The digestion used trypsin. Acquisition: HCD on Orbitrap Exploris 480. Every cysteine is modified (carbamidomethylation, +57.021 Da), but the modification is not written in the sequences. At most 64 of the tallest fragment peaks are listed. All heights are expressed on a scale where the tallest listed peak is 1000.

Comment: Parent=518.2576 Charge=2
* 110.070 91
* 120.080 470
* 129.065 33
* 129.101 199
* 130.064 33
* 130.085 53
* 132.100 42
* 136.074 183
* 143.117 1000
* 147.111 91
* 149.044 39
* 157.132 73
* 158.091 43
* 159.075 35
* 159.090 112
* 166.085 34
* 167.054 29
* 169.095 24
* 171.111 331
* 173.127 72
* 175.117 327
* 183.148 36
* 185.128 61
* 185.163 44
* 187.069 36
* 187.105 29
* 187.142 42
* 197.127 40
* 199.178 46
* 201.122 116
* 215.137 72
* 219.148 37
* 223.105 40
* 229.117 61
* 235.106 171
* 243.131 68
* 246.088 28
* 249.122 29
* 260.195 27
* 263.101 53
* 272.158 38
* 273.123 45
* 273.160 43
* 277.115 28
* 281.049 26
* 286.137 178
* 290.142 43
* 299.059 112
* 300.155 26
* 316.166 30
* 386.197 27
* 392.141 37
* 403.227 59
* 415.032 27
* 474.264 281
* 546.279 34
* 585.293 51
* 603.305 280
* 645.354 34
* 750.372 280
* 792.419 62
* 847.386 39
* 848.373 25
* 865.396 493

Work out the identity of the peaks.
175.117 [y1+ +R], 290.142 [y2+ +D], 403.227 [y3+ +L], 474.264 [y4+ +A], 603.305 [y5+ +E], 750.372 [y6+ +F], 865.396 [y7+ +D], 171.111 [b2+ +GL], 286.137 [b3+ +D], 158.091 [y1-NH3+], 386.197 [y3-NH3+], 585.293 [y5-H2O+], 847.386 [y7-H2O+], 848.373 [y7-NH3+], 143.117 [a2+], 157.132 [internal-AL-CO], 185.128 [internal-AL], 201.122 [internal-LD-CO], 229.117 [internal-LD], 235.106 [internal-DF-CO], 249.122 [internal-FE-CO], 263.101 [internal-DF], 277.115 [internal-FE], 300.155 [internal-ALD], 392.141 [internal-DFE], 120.080 [imm(F)]

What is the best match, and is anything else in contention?
1. GLDFEALDR	high

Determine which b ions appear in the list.
b2 and b3.

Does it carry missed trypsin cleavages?
No site was missed.

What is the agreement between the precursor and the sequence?
Compared with the calculated m/z (518.2589), the error amounts to -2.5 ppm.